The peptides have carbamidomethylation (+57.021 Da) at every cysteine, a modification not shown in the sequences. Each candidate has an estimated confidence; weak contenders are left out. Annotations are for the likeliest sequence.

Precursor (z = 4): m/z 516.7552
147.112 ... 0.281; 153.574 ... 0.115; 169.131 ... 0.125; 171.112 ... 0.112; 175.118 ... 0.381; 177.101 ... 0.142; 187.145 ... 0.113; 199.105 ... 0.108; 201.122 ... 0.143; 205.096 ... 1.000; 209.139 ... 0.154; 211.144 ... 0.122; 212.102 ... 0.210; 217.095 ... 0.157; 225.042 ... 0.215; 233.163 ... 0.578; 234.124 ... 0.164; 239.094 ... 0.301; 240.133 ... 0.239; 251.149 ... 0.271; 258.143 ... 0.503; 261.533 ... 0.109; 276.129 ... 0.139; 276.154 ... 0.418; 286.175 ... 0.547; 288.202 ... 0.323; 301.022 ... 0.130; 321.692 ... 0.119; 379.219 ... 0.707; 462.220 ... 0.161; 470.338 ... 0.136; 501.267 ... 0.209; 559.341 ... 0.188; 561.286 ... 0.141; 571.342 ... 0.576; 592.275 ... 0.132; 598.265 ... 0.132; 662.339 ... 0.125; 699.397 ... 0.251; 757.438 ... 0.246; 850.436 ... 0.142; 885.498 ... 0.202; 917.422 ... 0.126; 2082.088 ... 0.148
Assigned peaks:
m/z 147.112: y1
m/z 276.154: y2
m/z 462.220: y4
m/z 561.286: y5
m/z 662.339: y6
m/z 258.143: y2-H2O
m/z 233.163: a2
Best candidate: FILHM[Oxidation]EEKPNFTVADEK
Conf.: 0.90
PTMs: oxidation on M5
Elemental formula: C93H142N22O29S
Calculated mass: 2063.0034 Da
Explained intensity: 20%
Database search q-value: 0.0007
From protein: LemA family protein (NITMOv2_4640, A0A0K2GJ93)
Residues: 173-189
Observed mass: 2062.992 Da

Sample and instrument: Sample from Nitrospira moscoviensis. Sample details: run type: fraction series; strain: M-1; genome: NZ_CP011801.1; material: cells; medium: NOB mineral salts medium with nitrite; setting: membrane bioreactor, steady state; extract: soluble protein fraction, high pH reversed-phase fractionated; fraction: high pH fraction 5. Digestion was done with trypsin. The experiment used Q Exactive as its mass spectrometer.